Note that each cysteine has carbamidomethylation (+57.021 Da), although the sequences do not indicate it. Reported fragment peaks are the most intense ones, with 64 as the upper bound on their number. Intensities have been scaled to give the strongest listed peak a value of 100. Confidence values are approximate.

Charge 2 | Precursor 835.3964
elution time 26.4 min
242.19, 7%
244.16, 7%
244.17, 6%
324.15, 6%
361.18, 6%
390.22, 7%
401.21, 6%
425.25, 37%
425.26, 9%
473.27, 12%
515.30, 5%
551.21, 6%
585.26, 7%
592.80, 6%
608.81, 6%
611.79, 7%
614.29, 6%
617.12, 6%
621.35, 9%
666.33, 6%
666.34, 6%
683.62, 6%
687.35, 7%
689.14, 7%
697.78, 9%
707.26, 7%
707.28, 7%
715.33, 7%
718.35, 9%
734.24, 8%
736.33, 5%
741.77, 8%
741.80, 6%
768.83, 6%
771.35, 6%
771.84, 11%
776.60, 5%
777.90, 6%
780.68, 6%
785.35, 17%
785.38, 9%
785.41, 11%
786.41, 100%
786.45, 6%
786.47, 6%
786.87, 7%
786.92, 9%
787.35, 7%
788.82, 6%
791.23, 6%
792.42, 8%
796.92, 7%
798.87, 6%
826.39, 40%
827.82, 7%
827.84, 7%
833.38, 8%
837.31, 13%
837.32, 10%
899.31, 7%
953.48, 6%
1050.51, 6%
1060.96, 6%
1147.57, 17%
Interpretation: KLNS[Phospho]PEETAFQTPK, probability 0.99
Elemental formula: C70H113N18O27P
Theoretical neutral mass: 1668.7760 Da
Error: +1.3 ppm
Intensity explained: 40%
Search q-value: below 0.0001
Protein: Nucleoporin NDC1 (NDC1, Q9BTX1)
Observed mass: 1668.778 Da
Residues whose order the peaks leave open: N3-S4, T8-F10, Q11-T12, P13-K14
Peak labels:
b2 242.19
y2 244.16
b4-98 425.25
y4 473.27
y13^2 771.35
y13^2 13C 771.84
parent-98^2 786.41
y7 792.42
parent-18^2 826.39
y9 1050.51
y10 1147.57

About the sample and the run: Sample: Homo sapiens. Sample details: strain: HEK293T; material: cell lysate; extract: TiO2 phosphopeptide enrichment. Digestion was done with trypsin.